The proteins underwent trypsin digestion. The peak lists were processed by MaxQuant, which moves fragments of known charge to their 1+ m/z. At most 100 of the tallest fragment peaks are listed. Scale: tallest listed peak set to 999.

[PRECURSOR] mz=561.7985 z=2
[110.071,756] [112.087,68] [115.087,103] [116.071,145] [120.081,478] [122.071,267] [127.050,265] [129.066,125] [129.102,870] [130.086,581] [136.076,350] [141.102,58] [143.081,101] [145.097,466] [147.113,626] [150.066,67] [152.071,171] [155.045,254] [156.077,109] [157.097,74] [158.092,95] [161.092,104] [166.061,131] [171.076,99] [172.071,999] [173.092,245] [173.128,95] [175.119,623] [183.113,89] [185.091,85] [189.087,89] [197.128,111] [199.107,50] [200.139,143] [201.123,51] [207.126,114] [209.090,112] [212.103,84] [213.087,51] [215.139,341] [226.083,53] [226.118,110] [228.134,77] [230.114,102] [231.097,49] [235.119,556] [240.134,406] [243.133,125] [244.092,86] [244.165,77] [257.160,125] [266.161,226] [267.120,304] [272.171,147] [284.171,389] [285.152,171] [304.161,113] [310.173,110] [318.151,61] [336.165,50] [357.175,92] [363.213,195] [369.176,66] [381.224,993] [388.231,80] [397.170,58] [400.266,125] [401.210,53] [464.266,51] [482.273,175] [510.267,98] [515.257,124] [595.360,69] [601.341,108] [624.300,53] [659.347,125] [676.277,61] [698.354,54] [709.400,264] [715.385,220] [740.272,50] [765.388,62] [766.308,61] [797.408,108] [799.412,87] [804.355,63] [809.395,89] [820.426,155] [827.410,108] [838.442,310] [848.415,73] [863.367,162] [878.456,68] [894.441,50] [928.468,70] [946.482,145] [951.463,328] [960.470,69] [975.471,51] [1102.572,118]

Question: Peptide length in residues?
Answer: 10 residues long.

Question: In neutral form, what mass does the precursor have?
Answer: The m/z less the proton mass (1.00728), all multiplied by 2, is 1121.582 Da.

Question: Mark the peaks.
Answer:
* 147.113 = y1
* 284.171 = y2
* 381.224 = y3
* 482.273 = y4
* 595.360 = y5
* 709.400 = y6
* 838.442 = y7
* 172.071 = b2
* 285.152 = b3
* 129.102 = y1-18
* 130.086 = y1-17
* 266.161 = y2-18
* 363.213 = y3-18
* 464.266 = y4-18
* 820.426 = y7-18
* 155.045 = b2-17
* 397.170 = b4-17
* 624.300 = b6-17
* 257.160 = a3
* 336.165 = internal TPH
* 357.175 = internal NIE
* 110.071 = imm H

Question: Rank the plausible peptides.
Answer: GNIENITPHK [99%]

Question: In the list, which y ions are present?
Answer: y1, y2, y3, y4, y5, y6 and y7.

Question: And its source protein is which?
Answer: Anaphase-promoting complex subunit 5 (LOC118272985, A0A2H1VHZ5, Spodoptera frugiperda), residues 18 to 27; the same sequence is also encoded elsewhere (other genes: 3).